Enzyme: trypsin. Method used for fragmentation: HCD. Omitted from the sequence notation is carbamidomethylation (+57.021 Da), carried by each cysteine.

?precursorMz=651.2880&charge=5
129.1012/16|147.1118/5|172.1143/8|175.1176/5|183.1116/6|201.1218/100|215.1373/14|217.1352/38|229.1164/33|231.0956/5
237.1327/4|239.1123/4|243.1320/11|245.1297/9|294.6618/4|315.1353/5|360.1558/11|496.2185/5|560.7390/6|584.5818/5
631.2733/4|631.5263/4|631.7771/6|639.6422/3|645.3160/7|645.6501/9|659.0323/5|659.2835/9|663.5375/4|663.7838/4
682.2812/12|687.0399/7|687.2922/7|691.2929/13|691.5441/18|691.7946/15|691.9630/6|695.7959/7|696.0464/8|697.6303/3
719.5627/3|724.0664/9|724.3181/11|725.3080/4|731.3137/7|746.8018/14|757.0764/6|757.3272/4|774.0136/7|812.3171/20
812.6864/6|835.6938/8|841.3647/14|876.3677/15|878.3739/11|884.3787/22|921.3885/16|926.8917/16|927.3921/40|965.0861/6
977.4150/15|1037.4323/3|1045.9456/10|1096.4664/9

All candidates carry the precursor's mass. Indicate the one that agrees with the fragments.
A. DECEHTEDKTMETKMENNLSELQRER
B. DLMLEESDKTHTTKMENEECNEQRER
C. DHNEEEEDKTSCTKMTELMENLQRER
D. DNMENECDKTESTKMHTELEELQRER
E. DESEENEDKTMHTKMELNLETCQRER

(B)

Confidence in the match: high
Assigned peaks:
175.1176: y_1
294.6618: y_4++
496.2185: y_7++
560.7390: y_8++
682.2812: y_10++
746.8018: y_11++
812.3171: y_12++
876.3677: y_13++
584.5818: y_13+++
926.8917: y_14++
977.4150: y_15++
1045.9456: y_16++
697.6303: y_16+++
1096.4664: y_17++
774.0136: y_18+++
841.3647: y_20+++
884.3787: y_21+++
927.3921: y_22+++
965.0861: y_23+++
229.1164: b_2
360.1558: b_3
1037.4323: y_16-NH3++
201.1218: a_2
215.1373: LE-CO internal
217.1352: LM-CO internal
239.1123: TH internal
243.1320: LE internal
245.1297: LM internal